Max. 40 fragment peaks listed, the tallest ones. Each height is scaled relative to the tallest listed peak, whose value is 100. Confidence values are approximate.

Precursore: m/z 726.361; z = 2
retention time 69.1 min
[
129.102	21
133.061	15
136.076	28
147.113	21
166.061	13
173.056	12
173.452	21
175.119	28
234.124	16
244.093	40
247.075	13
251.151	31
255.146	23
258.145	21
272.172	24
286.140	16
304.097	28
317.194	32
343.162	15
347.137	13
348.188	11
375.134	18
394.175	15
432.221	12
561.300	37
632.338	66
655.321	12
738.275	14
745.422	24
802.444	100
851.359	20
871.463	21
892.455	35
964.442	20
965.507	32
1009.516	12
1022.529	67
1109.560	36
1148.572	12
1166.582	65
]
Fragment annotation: 175.119 is y1 +R | 272.172 is y2 +P | 561.300 is y5 +STT | 632.338 is y6 +A | 745.422 is y7 +L | 802.444 is y8 +G | 965.507 is y9 +Y | 1022.529 is y10 +G | 1109.560 is y11 +S | 1166.582 is y12 +G | 173.056 is b2 +N(deam)G | 286.140 is b3 +L | 343.162 is b4 +G | 255.146 is y2-NH3 | 1148.572 is y12-H2O | 258.145 is a3 | 136.076 is immonium Y
Best candidate: N(deam)GLGSGYGLASTTPR [probable]
Modifications: deamidation on N1
Formula: C61H98N18O23
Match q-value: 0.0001
Protein match: Autotransporter domain-containing protein (HMPREF0397_1414, D5RDX9)
Taxon: Fusobacterium nucleatum

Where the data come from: Biological source: Fusobacterium nucleatum subsp. nucleatum ATCC 23726. Protease: trypsin. The instrument in this experiment was Orbitrap Fusion; ions were fragmented by HCD.